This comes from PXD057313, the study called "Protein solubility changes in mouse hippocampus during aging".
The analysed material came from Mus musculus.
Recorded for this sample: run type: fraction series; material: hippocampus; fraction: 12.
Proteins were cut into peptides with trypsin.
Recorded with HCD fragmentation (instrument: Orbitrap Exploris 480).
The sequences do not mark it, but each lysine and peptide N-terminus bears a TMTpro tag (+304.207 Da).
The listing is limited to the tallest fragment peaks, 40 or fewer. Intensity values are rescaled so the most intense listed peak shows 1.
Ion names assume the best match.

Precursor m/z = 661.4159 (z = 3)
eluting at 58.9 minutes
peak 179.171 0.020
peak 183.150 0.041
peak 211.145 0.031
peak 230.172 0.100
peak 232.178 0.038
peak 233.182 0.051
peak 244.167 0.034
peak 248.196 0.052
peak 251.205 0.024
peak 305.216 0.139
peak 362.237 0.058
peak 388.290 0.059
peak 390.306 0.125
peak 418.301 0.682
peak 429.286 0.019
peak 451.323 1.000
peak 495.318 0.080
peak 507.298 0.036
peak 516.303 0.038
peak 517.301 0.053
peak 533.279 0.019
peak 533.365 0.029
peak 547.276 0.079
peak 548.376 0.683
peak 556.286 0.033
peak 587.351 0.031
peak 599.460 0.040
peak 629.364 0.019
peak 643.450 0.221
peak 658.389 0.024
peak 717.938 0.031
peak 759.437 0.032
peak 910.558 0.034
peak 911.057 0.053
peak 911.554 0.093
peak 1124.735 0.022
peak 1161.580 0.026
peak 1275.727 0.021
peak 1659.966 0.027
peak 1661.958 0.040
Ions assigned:
mz,ion
305.216,whole tag
362.237,b1
451.323,y1
548.376,y2
587.351,b3
658.389,b4
717.938,b9^2+
759.437,b5
1124.735,y5
Candidate peptides:
#1 GPQATVSGKPK (secure)
Monoisotopic mass: 1981.2142 Da | Error: +5.9 ppm | Bond coverage: 7 of 10 | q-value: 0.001 | Precursor neutral mass: 1981.226 Da